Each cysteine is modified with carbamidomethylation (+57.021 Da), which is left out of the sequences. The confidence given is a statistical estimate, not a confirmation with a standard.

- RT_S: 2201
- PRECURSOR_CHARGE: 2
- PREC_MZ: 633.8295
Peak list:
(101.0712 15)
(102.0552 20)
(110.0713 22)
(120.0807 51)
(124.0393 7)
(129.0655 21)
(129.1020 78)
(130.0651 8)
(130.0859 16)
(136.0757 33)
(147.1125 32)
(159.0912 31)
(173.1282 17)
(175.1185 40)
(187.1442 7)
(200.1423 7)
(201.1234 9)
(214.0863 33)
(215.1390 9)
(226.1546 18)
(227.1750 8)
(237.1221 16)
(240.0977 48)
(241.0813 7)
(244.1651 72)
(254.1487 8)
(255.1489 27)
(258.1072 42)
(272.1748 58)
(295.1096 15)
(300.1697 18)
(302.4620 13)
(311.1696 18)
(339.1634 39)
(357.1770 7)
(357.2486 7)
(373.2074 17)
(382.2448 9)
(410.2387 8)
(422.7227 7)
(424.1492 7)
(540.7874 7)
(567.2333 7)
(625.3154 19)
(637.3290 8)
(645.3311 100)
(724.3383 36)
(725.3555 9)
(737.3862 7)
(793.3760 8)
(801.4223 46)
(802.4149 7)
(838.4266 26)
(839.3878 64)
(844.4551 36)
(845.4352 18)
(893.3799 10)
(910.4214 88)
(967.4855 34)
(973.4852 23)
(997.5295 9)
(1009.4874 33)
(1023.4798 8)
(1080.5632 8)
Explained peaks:
y1 +K: 147.1125
y2 +P: 244.1651
y3 +L: 357.2486
y6 +HQD: 737.3862
y8 +ET: 967.4855
y9 +L: 1080.5632
y9 2+: 540.7874
b2 +WL: 300.1697
b8: 1023.4798
y1-H2O: 129.1020
y1-NH3: 130.0859
y2-H2O: 226.1546
b7-NH3: 893.3799
a2: 272.1748
prec-NH3 2+: 625.3154
int(QDL): 357.1770
imm Q: 101.0712
imm E: 102.0552
imm H: 110.0713
imm W: 159.0912
Matches:
1) WLETHQDLPK (very high, 99%)
Formula: C58H87N15O17
Error: +3.2 ppm
Matched intensity: 32%
Backbone bonds with an ion: 6 of 9
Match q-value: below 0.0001
Species: Nasonia vitripennis
Observed mass: 1265.644 Da

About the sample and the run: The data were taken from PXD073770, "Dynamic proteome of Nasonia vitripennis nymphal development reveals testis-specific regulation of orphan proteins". Species: Nasonia vitripennis. Proteolysis: trypsin. The experiment used Q Exactive HF as its mass spectrometer.